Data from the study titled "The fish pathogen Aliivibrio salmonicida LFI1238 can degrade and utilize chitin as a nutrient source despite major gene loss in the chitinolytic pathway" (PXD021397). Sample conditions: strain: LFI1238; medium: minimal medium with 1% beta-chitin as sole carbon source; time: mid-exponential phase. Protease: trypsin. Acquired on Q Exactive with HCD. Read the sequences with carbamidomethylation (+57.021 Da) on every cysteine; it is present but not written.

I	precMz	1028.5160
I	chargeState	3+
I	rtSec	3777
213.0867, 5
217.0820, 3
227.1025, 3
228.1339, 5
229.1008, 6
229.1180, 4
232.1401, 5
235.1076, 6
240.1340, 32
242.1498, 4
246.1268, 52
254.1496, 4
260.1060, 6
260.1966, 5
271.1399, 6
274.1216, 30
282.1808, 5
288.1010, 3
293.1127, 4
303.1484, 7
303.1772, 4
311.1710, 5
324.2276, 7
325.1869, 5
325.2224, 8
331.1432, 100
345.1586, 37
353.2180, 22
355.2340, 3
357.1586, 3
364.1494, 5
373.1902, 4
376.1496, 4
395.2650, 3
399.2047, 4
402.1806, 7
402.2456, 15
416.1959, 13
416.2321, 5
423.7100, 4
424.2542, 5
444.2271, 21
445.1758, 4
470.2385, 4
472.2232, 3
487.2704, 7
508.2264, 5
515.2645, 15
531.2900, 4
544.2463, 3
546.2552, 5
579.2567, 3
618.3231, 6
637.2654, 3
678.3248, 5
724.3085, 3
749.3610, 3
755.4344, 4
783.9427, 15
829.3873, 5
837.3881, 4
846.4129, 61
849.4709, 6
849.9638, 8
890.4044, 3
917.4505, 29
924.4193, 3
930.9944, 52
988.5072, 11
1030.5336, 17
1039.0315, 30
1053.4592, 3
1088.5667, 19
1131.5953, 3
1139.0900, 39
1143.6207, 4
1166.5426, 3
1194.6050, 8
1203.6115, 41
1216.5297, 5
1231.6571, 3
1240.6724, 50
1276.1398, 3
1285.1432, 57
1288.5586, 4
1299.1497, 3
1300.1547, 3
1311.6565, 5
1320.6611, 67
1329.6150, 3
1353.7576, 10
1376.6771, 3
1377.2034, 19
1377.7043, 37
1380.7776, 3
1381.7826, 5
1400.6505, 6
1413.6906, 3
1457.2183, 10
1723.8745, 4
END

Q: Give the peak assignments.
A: 232.1401 -> y2 +GR; 303.1772 -> y3 +A; 402.2456 -> y4 +V; 531.2900 -> y5 +E; 618.3231 -> y6 +S; 749.3610 -> y7 +M; 846.4129 -> y8 +P; 423.7100 -> y8^2; 917.4505 -> y9 +A; 1030.5336 -> y10 +L; 1143.6207 -> y11 +L; 1240.6724 -> y12 +P; 1353.7576 -> y13 +L; 755.4344 -> y14^2 +R; 783.9427 -> y15^2 +G; 849.4709 -> y16^2 +M; 930.9944 -> y17^2 +Y; 988.5072 -> y18^2 +D; 1039.0315 -> y19^2 +T; 1088.5667 -> y20^2 +V; 1139.0900 -> y21^2 +T; 1203.6115 -> y22^2 +E; 1285.1432 -> y23^2 +Y; 1320.6611 -> y24^2 +A; 1377.2034 -> y25^2 +I; 1457.2183 -> y26^2 +C; 331.1432 -> b3 +AVC; 444.2271 -> b4 +I; 515.2645 -> b5 +A; 678.3248 -> b6 +Y; 829.3873 -> y8-NH3; 1194.6050 -> y22-H2O^2; 1276.1398 -> y23-H2O^2; 1311.6565 -> y24-H2O^2; 890.4044 -> b8-H2O; 303.1484 -> a3; 416.2321 -> a4; 487.2704 -> a5; 217.0820 -> internal-TD; 228.1339 -> internal-VAG; 229.1008 -> internal-PM; 229.1180 -> internal-EV; 235.1076 -> internal-AY; 246.1268 -> internal-CI-CO; 260.1060 -> internal-VC; 274.1216 -> internal-CI; 282.1808 -> internal-LAP; 293.1127 -> internal-YE; 324.2276 -> internal-LPL; 345.1586 -> internal-CIA; 364.1494 -> internal-AYE; 373.1902 -> internal-VCI; 395.2650 -> internal-PLLA; 445.1758 -> internal-PMSE; 544.2463 -> internal-PMSEV; 1377.7043 -> y25^2 isotope

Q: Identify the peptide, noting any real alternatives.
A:
1. AVCIAYETVTDYMGRLPLLAPMSEVAGR, probability 0.99